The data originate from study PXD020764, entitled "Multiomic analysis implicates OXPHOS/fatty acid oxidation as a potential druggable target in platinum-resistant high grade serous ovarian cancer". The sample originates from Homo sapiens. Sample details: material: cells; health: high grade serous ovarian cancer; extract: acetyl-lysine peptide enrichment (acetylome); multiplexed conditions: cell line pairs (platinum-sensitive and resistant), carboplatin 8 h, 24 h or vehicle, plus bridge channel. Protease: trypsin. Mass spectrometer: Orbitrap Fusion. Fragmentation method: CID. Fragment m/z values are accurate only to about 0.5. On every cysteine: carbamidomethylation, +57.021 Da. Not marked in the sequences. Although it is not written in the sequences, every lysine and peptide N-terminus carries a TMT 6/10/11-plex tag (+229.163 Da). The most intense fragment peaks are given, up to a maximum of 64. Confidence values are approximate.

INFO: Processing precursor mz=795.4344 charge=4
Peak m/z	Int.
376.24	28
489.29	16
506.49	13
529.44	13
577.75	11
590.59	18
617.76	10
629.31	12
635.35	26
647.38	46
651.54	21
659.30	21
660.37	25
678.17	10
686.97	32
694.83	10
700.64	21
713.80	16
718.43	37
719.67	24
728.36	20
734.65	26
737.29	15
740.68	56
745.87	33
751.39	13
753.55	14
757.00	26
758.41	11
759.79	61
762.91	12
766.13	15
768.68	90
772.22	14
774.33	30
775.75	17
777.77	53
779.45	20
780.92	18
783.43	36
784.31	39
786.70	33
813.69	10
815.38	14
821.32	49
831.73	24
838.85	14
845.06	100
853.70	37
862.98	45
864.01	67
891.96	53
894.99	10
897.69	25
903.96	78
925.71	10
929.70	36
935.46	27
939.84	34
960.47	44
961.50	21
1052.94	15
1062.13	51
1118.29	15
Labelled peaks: 376.24 is y1+, 489.29 is y2+, 629.31 is y4-H2O+, 647.38 is y4+, 651.54 is y10++ or b9++, 718.43 is y5+, 740.68 is y19+++, 745.87 is b18+++, 757.00 is b12-H2O++, 766.13 is b12++, 768.68 is y12++, 783.43 is b19+++, 821.32 is b20+++, 853.70 is y14++, 864.01 is b22+++, 897.69 is b23+++, 903.96 is y15++, 939.84 is y16++ or b15++, 960.47 is b6+, 961.50 is b6+ isotope, 1118.29 is b18++
Sequences that fit:
1) FTFYDGPPFATGLPHYGHILAGTIK (0.99)
Modifications: only the fixed ones | Elemental formula: C148[13C]8H226N32[15N]2O37 | Calculated monoisotopic mass: 3177.7057 Da | Share of listed intensity explained: 43% | Backbone bonds with an ion: 12 of 24 | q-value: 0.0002 | From protein: Isoleucine--tRNA ligase, cytoplasmic (IARS1, P41252) | Residues: 41-65 | Taxon: Homo sapiens | Precursor neutral mass: 3177.708 Da | Order not shown by the fragments: F1-G6, P7-A10, P14-H18